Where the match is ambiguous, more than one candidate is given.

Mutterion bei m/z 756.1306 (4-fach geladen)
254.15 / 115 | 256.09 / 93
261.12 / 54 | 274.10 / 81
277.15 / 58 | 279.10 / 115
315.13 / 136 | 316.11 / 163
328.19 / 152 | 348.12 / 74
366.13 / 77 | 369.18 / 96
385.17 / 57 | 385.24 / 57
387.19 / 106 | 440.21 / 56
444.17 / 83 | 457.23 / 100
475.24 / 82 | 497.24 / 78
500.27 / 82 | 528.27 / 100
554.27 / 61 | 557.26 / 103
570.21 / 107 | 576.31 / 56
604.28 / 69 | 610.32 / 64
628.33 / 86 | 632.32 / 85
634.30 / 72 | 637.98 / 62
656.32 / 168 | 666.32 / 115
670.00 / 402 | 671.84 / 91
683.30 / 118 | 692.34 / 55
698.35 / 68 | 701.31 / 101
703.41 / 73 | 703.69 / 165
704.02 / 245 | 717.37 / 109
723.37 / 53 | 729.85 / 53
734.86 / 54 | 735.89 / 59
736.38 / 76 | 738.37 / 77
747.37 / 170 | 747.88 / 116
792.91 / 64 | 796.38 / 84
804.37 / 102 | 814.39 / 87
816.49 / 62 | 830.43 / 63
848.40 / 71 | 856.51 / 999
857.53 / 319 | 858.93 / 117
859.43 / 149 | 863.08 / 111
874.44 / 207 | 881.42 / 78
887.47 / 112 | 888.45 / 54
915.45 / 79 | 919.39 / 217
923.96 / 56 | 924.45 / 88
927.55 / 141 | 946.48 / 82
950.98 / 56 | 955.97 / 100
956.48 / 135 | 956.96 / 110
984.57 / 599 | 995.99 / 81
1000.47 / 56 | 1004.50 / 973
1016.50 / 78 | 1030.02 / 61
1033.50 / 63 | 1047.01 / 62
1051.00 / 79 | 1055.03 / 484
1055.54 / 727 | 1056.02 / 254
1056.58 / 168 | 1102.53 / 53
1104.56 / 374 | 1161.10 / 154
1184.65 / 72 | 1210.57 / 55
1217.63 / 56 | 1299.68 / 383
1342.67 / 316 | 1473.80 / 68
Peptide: DAGADGTLIVTPYYNKPTQEGLLEHYR [99%]
Theoretical neutral mass: 3020.4880 Da | Neutral mass: 3020.493 Da | Residues whose order the peaks leave open: D1-A4, D5-T7, P17-Q19, G21-L22, H25-R27
Interpreted peaks:
ion	m/z
internal-DGT-H2O	256.09
internal-DGT	274.10
b4	315.13
internal-GTLI	385.24
y3	475.24
b7-H2O	570.21
y4	604.28
internal-PYYNK	666.32
y16+++	670.00
y11++	671.84
b8-H2O	683.30
b8	701.31
y17+++	703.69
y17+++ 13C	704.02
y5	717.37
y12++	735.89
y13++	792.91
b9-H2O	796.38
b9	814.39
y14++	874.44
y7	887.47
y15++	955.97
y15++ 13C	956.48
y16-NH3++	995.99
y16++	1004.50
y8	1016.50
y17++	1055.03
y17++ 13C	1055.54
y18++	1104.56
y19++	1161.10
y20++	1217.63
y11	1342.67
Likely also present: LVDEAGAPLSDALLK (2+, m/z 756.42): b3 328.19, b4 457.23, b5 528.27, b7 656.32, y8 856.51, y9 927.55, y10 984.57, y12 1184.65, y13 1299.68

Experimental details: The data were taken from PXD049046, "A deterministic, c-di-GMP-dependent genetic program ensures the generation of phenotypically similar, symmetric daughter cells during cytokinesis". Origin (species): Myxococcus xanthus. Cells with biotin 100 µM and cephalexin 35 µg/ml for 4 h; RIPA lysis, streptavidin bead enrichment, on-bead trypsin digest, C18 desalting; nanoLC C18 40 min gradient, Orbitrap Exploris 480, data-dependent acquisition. The sample: material: cells; treatment: biotin 100 µM and cephalexin 35 µg/ml; time: 4 h; medium: 1% CTT liquid medium; extract: streptavidin enrichment of biotinylated proteins, on-bead tryptic digest. The proteins had been digested by trypsin. Acquired on Orbitrap Exploris 480 with HCD.